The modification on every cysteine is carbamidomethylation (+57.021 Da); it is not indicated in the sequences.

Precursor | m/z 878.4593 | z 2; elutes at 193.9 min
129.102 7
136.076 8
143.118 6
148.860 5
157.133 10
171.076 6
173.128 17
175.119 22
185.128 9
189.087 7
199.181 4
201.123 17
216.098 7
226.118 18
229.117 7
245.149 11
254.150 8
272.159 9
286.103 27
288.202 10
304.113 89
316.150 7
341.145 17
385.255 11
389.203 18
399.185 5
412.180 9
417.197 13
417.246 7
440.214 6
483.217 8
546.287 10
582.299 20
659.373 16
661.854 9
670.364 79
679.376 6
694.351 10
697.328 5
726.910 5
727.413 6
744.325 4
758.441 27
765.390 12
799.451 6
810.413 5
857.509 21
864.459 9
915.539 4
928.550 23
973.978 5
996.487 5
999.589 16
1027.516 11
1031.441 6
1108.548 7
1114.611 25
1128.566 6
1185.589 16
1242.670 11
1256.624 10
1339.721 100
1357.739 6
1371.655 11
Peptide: TSDLPQDAAVVLELER [0.99]
Modified residues: none
Precursor error: -0.6 ppm
Intensity explained: 68%
Bond coverage: 13 of 15
Observed mass: 1754.904 Da
Specificity: one end was not made by the enzyme
Fragment annotation:
175.12 → y1 +R
417.25 → y3 +LE
546.29 → y4 +E
659.37 → y5 +L
758.44 → y6 +V
857.51 → y7 +V
928.55 → y8 +A
999.59 → y9 +A
1114.61 → y10 +D
1242.67 → y11 +Q
1339.72 → y12 +P
670.36 → y12++
726.91 → y13++ +L
189.09 → b2 +TS
304.11 → b3 +D
417.20 → b4 +L
661.85 → y12-NH3++
171.08 → b2-H2O
286.10 → b3-H2O
399.19 → b4-H2O
389.20 → a4
201.12 → internal-DL-CO
226.12 → internal-PQ
229.12 → internal-DL
316.15 → internal-SDL
341.15 → internal-PQD
412.18 → internal-PQDA
483.22 → internal-PQDAA
727.41 → y13++ iso1

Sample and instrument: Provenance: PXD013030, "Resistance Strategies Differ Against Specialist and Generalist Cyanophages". Protease used: trypsin. These are HCD spectra acquired on Q Exactive.